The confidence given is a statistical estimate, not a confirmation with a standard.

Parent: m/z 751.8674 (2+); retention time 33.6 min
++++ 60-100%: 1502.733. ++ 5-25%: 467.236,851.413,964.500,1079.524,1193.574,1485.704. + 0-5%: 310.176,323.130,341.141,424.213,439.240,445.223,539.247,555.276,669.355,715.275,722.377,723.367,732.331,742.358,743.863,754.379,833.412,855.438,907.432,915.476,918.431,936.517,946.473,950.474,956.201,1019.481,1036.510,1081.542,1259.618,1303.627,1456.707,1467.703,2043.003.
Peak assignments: 310.18 (y_2), 424.21 (y_3), 539.25 (y_4), 1036.51 (y_8), 467.24 (b_3), 851.41 (b_6), 964.50 (b_7), 1079.52 (b_8), 1193.57 (b_9), 1019.48 (y_8-NH3), 833.41 (b_6-H2O), 946.47 (b_7-H2O), 1303.63 (b_10-H2O), 439.24 (a_3), 936.52 (a_7), 1502.73 (parent)
Likeliest peptide: RFYPWTIDNKY
Confidence: high
Theoretical neutral mass: 1501.7354 Da
Precursor error: -10.1 ppm
Matched intensity: 76%
Protein: Alpha- and gamma-adaptin-binding protein p34 (AAGAB, Q6PD74)
Protein positions: 43-53
Neutral mass: 1501.720 Da
Residues whose order the peaks leave open: R1-Y3, P4-T6, K10-Y11

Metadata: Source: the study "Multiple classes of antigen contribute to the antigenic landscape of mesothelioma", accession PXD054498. Organism(s): Homo sapiens. The sample: material: pleural effusion cells; clinical group: epithelioid malignant pleural mesothelioma; extract: HLA class I peptides (W6/32 immunoprecipitation). Sample preparation did not include digestion with a protease. Instrument of acquisition: Bruker Daltonics timsTOF series.